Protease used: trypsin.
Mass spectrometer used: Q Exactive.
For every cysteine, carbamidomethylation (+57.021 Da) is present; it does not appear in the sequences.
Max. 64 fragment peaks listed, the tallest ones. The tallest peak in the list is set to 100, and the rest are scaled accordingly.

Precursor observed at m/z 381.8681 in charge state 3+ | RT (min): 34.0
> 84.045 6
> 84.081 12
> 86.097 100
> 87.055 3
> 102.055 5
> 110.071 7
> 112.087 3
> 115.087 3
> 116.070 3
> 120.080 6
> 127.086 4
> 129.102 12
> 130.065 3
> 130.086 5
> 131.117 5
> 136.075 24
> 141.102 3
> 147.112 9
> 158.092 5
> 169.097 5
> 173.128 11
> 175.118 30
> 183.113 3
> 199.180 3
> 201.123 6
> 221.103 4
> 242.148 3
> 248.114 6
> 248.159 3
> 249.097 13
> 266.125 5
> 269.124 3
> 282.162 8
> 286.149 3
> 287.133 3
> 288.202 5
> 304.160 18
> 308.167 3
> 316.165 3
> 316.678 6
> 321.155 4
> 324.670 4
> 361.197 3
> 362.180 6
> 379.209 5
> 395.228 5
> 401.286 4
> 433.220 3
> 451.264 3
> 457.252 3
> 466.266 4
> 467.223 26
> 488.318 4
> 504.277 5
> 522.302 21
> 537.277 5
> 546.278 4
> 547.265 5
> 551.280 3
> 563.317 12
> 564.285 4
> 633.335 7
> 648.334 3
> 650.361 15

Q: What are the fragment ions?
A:
175.12: y1
304.16: y2
467.22: y3
266.13: b2
379.21: b3
564.29: b5
158.09: y1-NH3
286.15: y2-H2O
287.13: y2-NH3
248.11: b2-H2O
249.10: b2-NH3
361.20: b3-H2O
362.18: b3-NH3
433.22: b4-NH3
546.28: b5-H2O
547.27: b5-NH3
84.05: imm. E-H2O
86.10: imm. L/I
87.06: imm. N
102.06: imm. E
110.07: imm. H
112.09: imm. R-NH3
136.08: imm. Y

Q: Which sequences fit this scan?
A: QHLANIYER
How sure: 0.99
Other candidates: none found